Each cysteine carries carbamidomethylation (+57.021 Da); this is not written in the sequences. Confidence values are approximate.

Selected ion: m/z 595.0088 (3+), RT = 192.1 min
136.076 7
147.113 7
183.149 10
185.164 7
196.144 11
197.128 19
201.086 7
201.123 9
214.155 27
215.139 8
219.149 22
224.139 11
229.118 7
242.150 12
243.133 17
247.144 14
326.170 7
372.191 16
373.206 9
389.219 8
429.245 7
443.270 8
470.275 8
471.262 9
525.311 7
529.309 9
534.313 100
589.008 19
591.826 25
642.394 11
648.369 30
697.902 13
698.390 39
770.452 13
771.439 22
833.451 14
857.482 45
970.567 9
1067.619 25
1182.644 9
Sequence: QLFVLDPLSQIRPEK, probability 99%
PTMs: none
Elemental formula: C82H135N21O23
Calculated mass: 1782.0040 Da
Mass error: +0.3 ppm
Share of listed intensity explained: 83%
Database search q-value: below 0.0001
Peaks accounted for: 147.113 = y1 | 201.123 = internal LS | 214.155 = a2 | 219.149 = internal FV-CO | 224.139 = b2-H2O | 229.118 = internal LD | 242.150 = b2 | 247.144 = internal FV | 326.170 = internal LDP | 372.191 = b3-NH3 | 373.206 = y3 | 389.219 = b3 | 429.245 = y7++ | 470.275 = b4-H2O | 471.262 = b4-NH3 | 525.311 = y9-H2O++ | 529.309 = y4 | 534.313 = y9++ | 589.008 = precursor-H2O+++ | 591.826 = y10++ | 642.394 = y5 | 648.369 = y11++ | 697.902 = y12++ | 698.390 = b6-H2O | 770.452 = y6 | 771.439 = y13++ | 857.482 = y7 | 970.567 = y8 | 1067.619 = y9 | 1182.644 = y10

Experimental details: Conditions of this sample: organism: Synechococcus; treatment: cyanophage infection. Digestion was done with trypsin. The measurements used Q Exactive as the mass spectrometer and HCD for fragmentation.